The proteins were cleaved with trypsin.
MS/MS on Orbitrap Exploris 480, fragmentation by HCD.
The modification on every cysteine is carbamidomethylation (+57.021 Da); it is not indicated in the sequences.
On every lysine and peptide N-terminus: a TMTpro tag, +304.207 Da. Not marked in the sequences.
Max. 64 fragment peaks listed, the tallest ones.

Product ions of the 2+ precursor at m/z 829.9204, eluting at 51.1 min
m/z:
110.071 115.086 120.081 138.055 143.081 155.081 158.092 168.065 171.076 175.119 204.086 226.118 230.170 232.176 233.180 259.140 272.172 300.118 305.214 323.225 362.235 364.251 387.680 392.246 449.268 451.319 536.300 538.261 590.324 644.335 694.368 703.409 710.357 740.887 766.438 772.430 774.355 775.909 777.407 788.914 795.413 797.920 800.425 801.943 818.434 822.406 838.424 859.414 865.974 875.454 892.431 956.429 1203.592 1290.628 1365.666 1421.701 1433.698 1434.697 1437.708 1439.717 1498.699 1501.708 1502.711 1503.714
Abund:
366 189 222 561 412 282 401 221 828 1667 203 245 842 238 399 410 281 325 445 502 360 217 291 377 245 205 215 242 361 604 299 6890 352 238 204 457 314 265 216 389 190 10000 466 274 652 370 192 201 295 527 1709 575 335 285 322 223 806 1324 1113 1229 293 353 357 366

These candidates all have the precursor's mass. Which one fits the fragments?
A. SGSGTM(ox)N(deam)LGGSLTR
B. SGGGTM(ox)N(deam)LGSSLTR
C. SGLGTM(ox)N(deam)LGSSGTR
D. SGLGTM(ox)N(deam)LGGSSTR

Option A, SGSGTM(ox)N(deam)LGGSLTR.

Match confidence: 99%
Explained peaks: [(158.092, "y1-NH3"), (175.119, "y1"), (259.140, "y2-NH3"), (305.214, "intact tag"), (364.251, "a1"), (392.246, "b1"), (449.268, "b2"), (536.300, "b3"), (590.324, "y6"), (694.368, "b5"), (703.409, "y7"), (777.407, "b6-CH4SO"), (797.920, "p-CH4SO 2+"), (800.425, "y8-H2O"), (818.434, "y8"), (892.431, "b7-CH4SO"), (956.429, "b7"), (1203.592, "y13-CH4SO"), (1365.666, "b12-H2O")]